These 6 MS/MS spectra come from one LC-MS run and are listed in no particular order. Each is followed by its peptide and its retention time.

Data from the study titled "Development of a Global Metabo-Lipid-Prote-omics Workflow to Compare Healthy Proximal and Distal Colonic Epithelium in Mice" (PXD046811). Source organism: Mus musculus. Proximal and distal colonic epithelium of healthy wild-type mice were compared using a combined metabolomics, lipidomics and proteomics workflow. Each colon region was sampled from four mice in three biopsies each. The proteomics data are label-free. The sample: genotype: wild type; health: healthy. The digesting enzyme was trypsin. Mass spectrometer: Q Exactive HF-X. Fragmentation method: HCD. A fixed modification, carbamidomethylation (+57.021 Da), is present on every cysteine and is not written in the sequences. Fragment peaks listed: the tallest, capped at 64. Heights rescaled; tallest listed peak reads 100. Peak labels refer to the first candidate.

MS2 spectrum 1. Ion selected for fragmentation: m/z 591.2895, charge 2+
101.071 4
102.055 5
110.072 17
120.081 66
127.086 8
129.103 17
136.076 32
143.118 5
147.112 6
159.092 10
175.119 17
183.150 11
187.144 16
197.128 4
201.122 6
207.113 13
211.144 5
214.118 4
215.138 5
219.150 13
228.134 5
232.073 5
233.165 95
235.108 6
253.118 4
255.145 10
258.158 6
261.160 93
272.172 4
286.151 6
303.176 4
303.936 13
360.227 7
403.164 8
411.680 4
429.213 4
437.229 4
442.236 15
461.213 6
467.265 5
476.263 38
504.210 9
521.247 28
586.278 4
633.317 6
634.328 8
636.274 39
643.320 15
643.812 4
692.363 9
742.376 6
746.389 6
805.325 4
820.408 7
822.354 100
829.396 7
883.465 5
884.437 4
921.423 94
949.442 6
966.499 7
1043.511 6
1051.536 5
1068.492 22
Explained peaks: 175.119 -> y1 +R | 303.176 -> y2 +Q | 521.247 -> y3 +W[Dioxidation] | 636.274 -> y4 +D | 822.354 -> y5 +W | 411.680 -> y5^2 | 921.423 -> y6 +V | 461.213 -> y6^2 | 1068.492 -> y7 +F | 261.160 -> b2 +IF | 360.227 -> b3 +V | 286.151 -> y2-NH3 | 805.325 -> y5-NH3 | 403.164 -> y5-NH3^2 | 643.320 -> b5-H2O | 233.165 -> a2 | 101.071 -> immonium Q | 120.081 -> immonium F | 159.092 -> immonium W
Sequences that fit:
  IFVWDW[Dioxidation]QR	90%
Retention time: 90.7 min

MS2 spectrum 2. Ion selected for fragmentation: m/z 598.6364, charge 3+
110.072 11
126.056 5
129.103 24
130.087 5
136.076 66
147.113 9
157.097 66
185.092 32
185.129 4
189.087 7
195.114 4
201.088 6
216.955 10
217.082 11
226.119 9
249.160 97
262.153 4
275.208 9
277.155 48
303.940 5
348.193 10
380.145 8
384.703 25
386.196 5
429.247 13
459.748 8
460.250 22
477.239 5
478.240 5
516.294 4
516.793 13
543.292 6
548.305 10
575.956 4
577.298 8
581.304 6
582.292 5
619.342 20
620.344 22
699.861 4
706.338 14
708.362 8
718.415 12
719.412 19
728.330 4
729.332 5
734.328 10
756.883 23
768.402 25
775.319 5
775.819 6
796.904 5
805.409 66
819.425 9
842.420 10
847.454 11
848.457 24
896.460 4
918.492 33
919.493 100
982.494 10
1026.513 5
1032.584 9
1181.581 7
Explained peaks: 147.113 -> y1 +K | 429.247 -> y4 +PNA | 543.292 -> y5 +N | 768.402 -> y7 +PQ | 384.703 -> y7^2 | 896.460 -> y9 +GA | 708.362 -> y14^2 | 756.883 -> y15^2 +P | 805.409 -> y16^2 +P | 185.092 -> b2 +SP | 478.240 -> b10^2 | 129.103 -> y1-H2O | 130.087 -> y1-NH3 | 582.292 -> y12-H2O^2 | 796.904 -> y16-NH3^2 | 157.097 -> a2 | 226.119 -> internal GAP | 110.072 -> immonium H
Sequences that fit:
  SPPPPHGDLGAPQNPNAK	99%
Retention time: 36.3 min

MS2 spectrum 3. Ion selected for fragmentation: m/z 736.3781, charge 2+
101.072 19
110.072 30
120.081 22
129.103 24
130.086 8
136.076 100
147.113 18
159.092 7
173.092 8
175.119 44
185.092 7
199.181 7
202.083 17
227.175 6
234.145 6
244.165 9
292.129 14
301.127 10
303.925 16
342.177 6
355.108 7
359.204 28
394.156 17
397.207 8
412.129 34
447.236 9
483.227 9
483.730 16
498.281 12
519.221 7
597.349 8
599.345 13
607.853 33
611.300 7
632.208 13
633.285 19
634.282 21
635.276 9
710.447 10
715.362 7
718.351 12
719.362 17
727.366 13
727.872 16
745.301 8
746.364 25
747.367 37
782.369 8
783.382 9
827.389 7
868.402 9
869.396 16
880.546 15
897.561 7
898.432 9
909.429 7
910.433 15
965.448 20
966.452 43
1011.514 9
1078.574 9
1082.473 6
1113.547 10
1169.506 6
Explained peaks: 175.119 -> y1 +R | 359.204 -> y3 +PS | 897.561 -> y8 | 607.853 -> y11^2 +PGY | 355.108 -> b3 +CN[Ammonia-loss]P | 412.129 -> b4 +G | 632.208 -> b6 +YG | 745.301 -> b7 +L | 1113.547 -> b10 +LVR | 342.177 -> y3-NH3 | 498.281 -> y4-NH3 | 597.349 -> y5-NH3 | 880.546 -> y8-NH3 | 599.345 -> y11-NH3^2 | 727.366 -> p-H2O^2 | 727.872 -> p-NH3^2 | 136.076 -> immonium Y
Sequences that fit:
  CN[Ammonia-loss]PGYGLLVRPSR	90%
Retention time: 78.7 min

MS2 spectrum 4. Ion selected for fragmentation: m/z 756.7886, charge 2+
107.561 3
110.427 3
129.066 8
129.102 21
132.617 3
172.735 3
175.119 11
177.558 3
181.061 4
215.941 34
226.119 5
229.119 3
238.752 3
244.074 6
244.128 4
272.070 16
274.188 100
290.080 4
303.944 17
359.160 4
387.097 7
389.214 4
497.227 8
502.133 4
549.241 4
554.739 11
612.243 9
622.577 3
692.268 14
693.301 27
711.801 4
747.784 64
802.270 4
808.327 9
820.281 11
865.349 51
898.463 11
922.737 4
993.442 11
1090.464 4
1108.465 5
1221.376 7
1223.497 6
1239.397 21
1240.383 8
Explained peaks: 175.119 -> y1 +R | 274.188 -> y2 +V | 389.214 -> y3 +D | 549.241 -> y4 +C | 693.301 -> y6 +GS | 808.327 -> y7 +D | 865.349 -> y8 +G | 993.442 -> y9 +K | 497.227 -> y9^2 | 1108.465 -> y10 +D | 554.739 -> y10^2 | 1223.497 -> y11 +D | 692.268 -> y12^2 +C | 290.080 -> b2 +EC | 820.281 -> b7 | 1239.397 -> b11 | 1090.464 -> y10-H2O | 272.070 -> b2-H2O | 387.097 -> b3-H2O | 802.270 -> b7-H2O | 1221.376 -> b11-H2O | 747.784 -> p-H2O^2 | 244.128 -> internal DK
Sequences that fit:
  ECDDKGDGSCDVR	99%
Retention time: 26.8 min

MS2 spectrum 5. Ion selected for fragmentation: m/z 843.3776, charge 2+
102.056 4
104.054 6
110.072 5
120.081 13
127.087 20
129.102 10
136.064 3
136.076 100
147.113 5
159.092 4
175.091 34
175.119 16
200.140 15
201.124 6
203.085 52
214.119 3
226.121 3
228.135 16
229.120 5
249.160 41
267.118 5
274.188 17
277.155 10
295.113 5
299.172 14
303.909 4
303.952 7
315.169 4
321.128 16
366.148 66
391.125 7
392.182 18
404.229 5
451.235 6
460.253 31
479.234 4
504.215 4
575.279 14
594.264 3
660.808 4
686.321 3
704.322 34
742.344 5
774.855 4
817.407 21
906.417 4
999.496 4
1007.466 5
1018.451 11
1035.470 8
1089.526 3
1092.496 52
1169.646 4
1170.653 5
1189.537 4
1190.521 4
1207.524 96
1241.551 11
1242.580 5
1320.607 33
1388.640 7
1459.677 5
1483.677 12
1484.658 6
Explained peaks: 175.119 -> y1 +R | 274.188 -> y2 +V | 460.253 -> y4 +GE | 575.279 -> y5 +D | 704.322 -> y6 +E | 817.407 -> y7 +I | 1035.470 -> y8 +W[Dioxidation] | 1092.496 -> y9 +G | 1207.524 -> y10 +D | 1320.607 -> y11 +I | 660.808 -> y11^2 | 1483.677 -> y12 +Y | 742.344 -> y12^2 | 203.085 -> b2 +AM | 366.148 -> b3 +Y | 479.234 -> b4 +I | 594.264 -> b5 +D | 1018.451 -> y8-NH3 | 175.091 -> a2 | 451.235 -> a4 | 201.124 -> internal ID-CO | 229.120 -> internal ID | 249.160 -> internal YI-CO | 267.118 -> internal MY-CO | 277.155 -> internal YI | 295.113 -> internal MY | 391.125 -> internal DGW[Dioxidation] | 392.182 -> internal YID | 102.056 -> immonium E | 104.054 -> immonium M | 136.076 -> immonium Y | 159.092 -> immonium W
Sequences that fit:
  AMYIDGW[Dioxidation]IEDGEVR	90%
Retention time: 85.6 min

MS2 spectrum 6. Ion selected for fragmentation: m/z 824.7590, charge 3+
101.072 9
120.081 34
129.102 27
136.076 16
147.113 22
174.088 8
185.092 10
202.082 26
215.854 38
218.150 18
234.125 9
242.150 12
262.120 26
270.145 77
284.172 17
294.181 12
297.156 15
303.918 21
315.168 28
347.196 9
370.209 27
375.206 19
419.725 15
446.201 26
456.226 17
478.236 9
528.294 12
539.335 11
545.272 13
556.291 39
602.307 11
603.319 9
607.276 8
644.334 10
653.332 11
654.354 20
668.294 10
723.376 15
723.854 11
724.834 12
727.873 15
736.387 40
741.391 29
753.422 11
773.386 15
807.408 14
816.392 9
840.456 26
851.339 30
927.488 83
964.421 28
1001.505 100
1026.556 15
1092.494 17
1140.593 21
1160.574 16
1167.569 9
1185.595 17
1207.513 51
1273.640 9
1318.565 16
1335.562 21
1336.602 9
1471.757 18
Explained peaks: 147.113 -> y1 +K | 284.172 -> y2 +H | 539.335 -> y5 +AAL | 753.422 -> y7 +DV | 840.456 -> y8 +S | 927.488 -> y9 +S | 1026.556 -> y10 +V | 1140.593 -> y11 +N | 644.334 -> y12^2 +F | 1471.757 -> y14 +PS | 736.387 -> y14^2 | 654.354 -> b8 | 741.391 -> b9 +S | 419.725 -> b10^2 +P | 1001.505 -> b11 +Y | 1185.595 -> b13 +PS | 723.854 -> b15^2 +FN | 773.386 -> b16^2 +V | 129.102 -> y1-H2O | 727.873 -> y14-NH3^2 | 723.376 -> b9-H2O | 1167.569 -> b13-H2O | 185.092 -> internal SP | 234.125 -> internal FN-CO | 242.150 -> internal VAA | 262.120 -> internal FN | 315.168 -> internal GSAV | 446.201 -> internal PSFN | 545.272 -> internal PSFNV | 120.081 -> immonium F | 136.076 -> immonium Y
Sequences that fit:
  KGGPGSAVSPYPSFNVSSDVAALHK	99%
Retention time: 78.3 min